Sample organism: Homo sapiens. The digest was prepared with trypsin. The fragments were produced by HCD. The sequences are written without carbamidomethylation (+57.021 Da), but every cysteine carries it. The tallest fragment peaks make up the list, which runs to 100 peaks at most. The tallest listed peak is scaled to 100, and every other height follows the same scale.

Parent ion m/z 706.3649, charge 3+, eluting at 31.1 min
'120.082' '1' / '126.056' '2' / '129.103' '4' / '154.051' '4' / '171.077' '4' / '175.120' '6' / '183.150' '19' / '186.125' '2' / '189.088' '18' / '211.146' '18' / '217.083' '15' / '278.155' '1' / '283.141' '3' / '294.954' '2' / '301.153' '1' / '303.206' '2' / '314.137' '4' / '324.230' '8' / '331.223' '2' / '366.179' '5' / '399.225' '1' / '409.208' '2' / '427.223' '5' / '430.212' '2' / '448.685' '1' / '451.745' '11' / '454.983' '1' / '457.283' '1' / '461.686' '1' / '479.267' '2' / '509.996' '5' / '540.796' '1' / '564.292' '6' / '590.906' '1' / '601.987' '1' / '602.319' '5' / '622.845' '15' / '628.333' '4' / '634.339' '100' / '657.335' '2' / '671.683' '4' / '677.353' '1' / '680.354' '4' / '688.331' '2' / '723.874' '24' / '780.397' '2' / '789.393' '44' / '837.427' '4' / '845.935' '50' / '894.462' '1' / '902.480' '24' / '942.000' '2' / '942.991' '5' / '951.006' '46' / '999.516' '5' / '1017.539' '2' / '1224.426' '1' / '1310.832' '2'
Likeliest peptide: SEPLLMSDKVDANKEERR
Est. probability: 99%
Molecular formula: C87H149N27O32S
Calculated monoisotopic mass: 2116.0583 Da
Precursor error: +6.9 ppm
From protein: Protocadherin gamma-A5 (PCDHGA5, Q9Y5G8)
Position in protein: 788-805
Protein's organism: Homo sapiens
What each peak is: 634.339 y16^3, 845.935 y14^2, 951.006 y16^2, 789.393 y13^2, 723.874 y12^2, 902.480 y7, 183.150 internal PL-28, 189.088 a2, 211.146 internal PL, 217.083 b2, 622.845 y10^2, 451.745 y7^2, 324.230 internal PLL, 175.120 y1, 427.223 b4, 680.354 y11^2, 314.137 b3, 837.427 y14-17^2, 331.223 y2, 657.335 internal PLLMSD, 942.000 y16-18^2, 409.208 b4-18, 399.225 a4, 677.353 y17^3, 601.987 y15^3